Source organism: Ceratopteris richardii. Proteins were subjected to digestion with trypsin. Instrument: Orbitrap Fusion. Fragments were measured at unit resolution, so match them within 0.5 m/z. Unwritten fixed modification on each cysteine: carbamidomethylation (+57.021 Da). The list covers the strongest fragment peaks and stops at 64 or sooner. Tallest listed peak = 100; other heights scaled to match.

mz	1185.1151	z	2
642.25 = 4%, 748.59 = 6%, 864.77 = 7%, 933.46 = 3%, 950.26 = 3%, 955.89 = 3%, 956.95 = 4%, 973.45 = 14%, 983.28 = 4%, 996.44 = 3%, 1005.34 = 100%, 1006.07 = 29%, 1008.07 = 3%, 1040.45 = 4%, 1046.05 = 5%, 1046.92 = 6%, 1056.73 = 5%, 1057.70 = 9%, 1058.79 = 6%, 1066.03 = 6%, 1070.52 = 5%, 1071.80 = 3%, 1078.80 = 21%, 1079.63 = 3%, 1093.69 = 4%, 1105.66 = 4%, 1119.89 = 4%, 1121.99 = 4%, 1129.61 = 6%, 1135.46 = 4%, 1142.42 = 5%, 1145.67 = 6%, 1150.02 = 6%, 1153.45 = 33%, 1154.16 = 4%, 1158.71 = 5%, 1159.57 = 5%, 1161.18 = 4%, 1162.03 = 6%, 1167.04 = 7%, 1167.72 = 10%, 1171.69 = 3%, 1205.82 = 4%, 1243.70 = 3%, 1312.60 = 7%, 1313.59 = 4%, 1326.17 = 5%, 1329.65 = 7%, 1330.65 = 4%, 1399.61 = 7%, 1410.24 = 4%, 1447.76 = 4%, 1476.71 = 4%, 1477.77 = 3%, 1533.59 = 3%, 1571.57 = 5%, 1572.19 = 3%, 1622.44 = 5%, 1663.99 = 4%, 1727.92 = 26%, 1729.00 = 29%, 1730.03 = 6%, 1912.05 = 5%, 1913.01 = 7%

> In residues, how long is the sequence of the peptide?
Peptide length = 22 residues.

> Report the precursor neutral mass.
Mass (neutral) 2368.216 Da, computed as (m/z − 1.00728) × 2.

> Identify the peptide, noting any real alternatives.
  VNM(ox)PPSPPGFSANPVIM(ox)LLDLK (99%)

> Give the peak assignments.
642.25 b6 | 748.59 y6 | 1005.34 y19++ | 1040.45 b10 | 1057.70 y9 | 1058.79 y9 isotope | 1078.80 y20++ | 1171.69 y10 | 1312.60 b13 | 1313.59 b13 isotope | 1329.65 y12 | 1330.65 y12 isotope | 1476.71 y13 | 1477.77 y13 isotope | 1727.92 y16 | 1729.00 y16 isotope | 1912.05 y18

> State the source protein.
Cytochrome P450 (KP509_30G051500, A0A8T2R436), residues 66 to 87 (shared; other genes: 2).

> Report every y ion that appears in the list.
y6, y9, y10, y12, y13, y16, y18, y19 and y20.